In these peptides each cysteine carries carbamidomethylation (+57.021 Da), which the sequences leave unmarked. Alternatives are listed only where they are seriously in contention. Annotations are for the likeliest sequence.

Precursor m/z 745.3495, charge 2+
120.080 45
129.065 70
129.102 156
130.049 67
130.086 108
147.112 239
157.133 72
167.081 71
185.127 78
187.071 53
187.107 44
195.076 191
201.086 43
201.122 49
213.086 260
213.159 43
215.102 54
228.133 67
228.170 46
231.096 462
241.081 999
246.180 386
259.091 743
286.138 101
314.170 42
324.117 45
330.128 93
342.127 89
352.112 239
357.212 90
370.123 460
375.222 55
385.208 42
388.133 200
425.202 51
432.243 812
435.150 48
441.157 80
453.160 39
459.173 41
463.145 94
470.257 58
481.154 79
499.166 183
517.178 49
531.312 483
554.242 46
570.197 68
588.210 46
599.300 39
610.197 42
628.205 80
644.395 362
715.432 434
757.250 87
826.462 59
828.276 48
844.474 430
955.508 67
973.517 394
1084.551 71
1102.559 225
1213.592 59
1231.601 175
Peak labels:
ion	m/z
y1+	147.112
y2+	246.180
y3+	375.222
y4+	432.243
y5+	531.312
y6+	644.395
y7+	715.432
y8+	844.474
y9+	973.517
y10+	1102.559
y11+	1231.601
b2+	259.091
b3+	388.133
b4+	517.178
y1-H2O+	129.102
y1-NH3+	130.086
y2-H2O+	228.170
y3-H2O+	357.212
y8-H2O+	826.462
y9-H2O+	955.508
y10-H2O+	1084.551
y11-H2O+	1213.592
b2-H2O+	241.081
b3-H2O+	370.123
b4-H2O+	499.166
b5-H2O+	628.205
b6-H2O+	757.250
a2+	231.096
AL-CO internal	157.133
AL internal	185.127
GE internal	187.071
EA internal	201.086
LV internal	213.159
VGE internal	286.138
EAL internal	314.170
EEA internal	330.128
VGEV internal	385.208
EEEA internal	459.173
Best match: EEEEEEALVGEVK - very strong, 99%
Formula: C62H100N14O28; Theoretical neutral mass: 1488.6831 Da; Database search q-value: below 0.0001

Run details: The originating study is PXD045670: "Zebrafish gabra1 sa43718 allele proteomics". organism=Danio rerio. Recorded for this sample: material: whole brain homogenate. Digestion was done with trypsin. The instrument in this experiment was Q Exactive.